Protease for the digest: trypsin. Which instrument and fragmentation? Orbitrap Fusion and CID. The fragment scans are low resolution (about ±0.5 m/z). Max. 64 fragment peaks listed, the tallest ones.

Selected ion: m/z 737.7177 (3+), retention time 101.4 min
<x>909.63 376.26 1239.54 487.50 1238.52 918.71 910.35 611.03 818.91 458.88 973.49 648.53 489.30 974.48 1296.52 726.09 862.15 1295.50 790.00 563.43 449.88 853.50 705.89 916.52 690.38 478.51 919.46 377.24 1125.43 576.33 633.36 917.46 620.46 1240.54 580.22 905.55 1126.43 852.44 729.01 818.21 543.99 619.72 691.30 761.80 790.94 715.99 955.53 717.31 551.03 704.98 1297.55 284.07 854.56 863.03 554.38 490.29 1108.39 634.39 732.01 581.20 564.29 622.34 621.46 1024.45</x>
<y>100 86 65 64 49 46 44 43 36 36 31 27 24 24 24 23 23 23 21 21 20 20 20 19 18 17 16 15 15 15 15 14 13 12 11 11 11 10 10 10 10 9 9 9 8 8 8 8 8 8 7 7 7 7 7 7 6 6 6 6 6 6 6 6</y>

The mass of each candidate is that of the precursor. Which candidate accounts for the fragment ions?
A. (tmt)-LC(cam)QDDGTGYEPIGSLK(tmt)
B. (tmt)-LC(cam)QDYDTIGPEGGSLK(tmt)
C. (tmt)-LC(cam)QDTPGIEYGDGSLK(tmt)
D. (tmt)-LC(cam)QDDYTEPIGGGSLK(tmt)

Answer: B
Count the b and y ions that match: 8 for A, 17 for B, 7 for C and 10 for D.

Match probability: 0.99
Peak assignments: 376.26 y1+; 377.24 y1+ isotope; 458.88 y7++; 487.50 y8++; 489.30 y2+; 490.29 y2+ isotope; 543.99 y9++; 576.33 y3+; 611.03 b8-H2O++; 619.72 b8++; 633.36 y4+; 634.39 y4+ isotope; 648.53 b9++; 690.38 y5+; 691.30 y5+ isotope; 732.01 precursor-H2O+++; 761.80 b11++; 790.00 b12++; 818.21 b13++; 862.15 b14++; 909.63 b15-H2O++; 916.52 y7+; 917.46 y7+ isotope; 918.71 b15++; 955.53 y8-H2O+; 973.49 y8+; 974.48 y8+ isotope; 1024.45 b6+; 1108.39 b7-NH3+; 1125.43 b7+; 1126.43 b7+ isotope; 1238.52 b8+; 1295.50 b9+